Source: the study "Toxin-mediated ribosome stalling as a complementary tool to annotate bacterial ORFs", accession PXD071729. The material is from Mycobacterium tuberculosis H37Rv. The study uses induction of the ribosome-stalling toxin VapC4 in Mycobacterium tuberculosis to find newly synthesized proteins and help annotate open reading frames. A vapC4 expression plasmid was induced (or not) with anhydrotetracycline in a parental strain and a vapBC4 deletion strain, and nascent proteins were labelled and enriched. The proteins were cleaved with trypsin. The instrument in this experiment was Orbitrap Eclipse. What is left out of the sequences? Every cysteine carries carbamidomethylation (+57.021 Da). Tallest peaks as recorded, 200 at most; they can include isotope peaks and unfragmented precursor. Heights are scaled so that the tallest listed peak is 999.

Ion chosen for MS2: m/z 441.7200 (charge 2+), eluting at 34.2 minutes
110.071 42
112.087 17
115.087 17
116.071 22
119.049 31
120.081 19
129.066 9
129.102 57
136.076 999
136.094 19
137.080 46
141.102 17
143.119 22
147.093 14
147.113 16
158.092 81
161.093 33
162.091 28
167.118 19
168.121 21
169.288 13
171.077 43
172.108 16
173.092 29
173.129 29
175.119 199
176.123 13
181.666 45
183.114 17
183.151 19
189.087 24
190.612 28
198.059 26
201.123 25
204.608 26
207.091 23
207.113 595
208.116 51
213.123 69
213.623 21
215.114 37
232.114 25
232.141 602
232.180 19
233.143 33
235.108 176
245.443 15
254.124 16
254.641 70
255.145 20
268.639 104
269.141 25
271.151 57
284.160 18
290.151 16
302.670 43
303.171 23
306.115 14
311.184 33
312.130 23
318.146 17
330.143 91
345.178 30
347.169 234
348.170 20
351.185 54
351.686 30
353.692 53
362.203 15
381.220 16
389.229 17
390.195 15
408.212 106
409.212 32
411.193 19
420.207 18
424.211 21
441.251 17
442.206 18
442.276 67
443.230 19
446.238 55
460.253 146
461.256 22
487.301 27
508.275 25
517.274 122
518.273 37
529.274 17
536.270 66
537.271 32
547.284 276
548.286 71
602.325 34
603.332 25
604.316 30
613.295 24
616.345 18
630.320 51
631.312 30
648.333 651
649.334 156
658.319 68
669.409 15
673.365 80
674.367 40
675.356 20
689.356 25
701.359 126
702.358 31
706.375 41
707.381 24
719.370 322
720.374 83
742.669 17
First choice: YATSIDGR, 0.99
Chemical formula: C37H59N11O14 | Calculated monoisotopic mass: 881.4243 Da | Precursor mass error: +1.3 ppm | Matched intensity: 71% | Bonds covered: 7 of 7 | Source protein: Riboflavin biosynthesis protein RibD (ribD, P9WPH1) | Position in protein: 160-167 | Taxon: Mycobacterium tuberculosis | Measured neutral mass: 881.425 Da
Peaks accounted for: 136.076 is imm. Y, 648.333 is y6, 232.141 is y2, 207.113 is a2, 719.370 is y7, 547.284 is y5, 347.169 is y3, 175.119 is y1, 235.108 is b2, 649.334 is y6 isotope, 460.253 is y4, 701.359 is y7-H2O, 330.143 is y3-NH3, 720.374 is y7 isotope, 158.092 is y1-NH3, 548.286 is y5 isotope, 536.270 is b5, 351.185 is y7-H2O++, 208.116 is a2 isotope, 630.320 is y6-H2O, 137.080 is imm. Y isotope, 171.077 is TS-H2O internal, 215.114 is y2-NH3, 233.143 is y2 isotope, 161.093 is TS-CO internal, 537.271 is b5 isotope, 702.358 is y7-H2O isotope, 351.686 is y7-H2O++ isotope, 631.312 is y6-NH3, 173.129 is SI-CO internal, 173.092 is AT internal, 508.275 is a5, 201.123 is SI internal, 189.087 is TS internal, 461.256 is y4 isotope, 348.170 is y3 isotope, 183.114 is SI-H2O internal, 318.146 is b3-H2O, 529.274 is y5-H2O, 112.087 is imm. R-NH3, 176.123 is y1 isotope
Probably co-isolated: NRHQLGVAVGDR/3 at m/z 441.24, with 271.151 is b2, 408.212 is b3, 446.238 is y4, 517.274 is y5, 616.345 is y6, 673.365 is y7, 706.375 is b6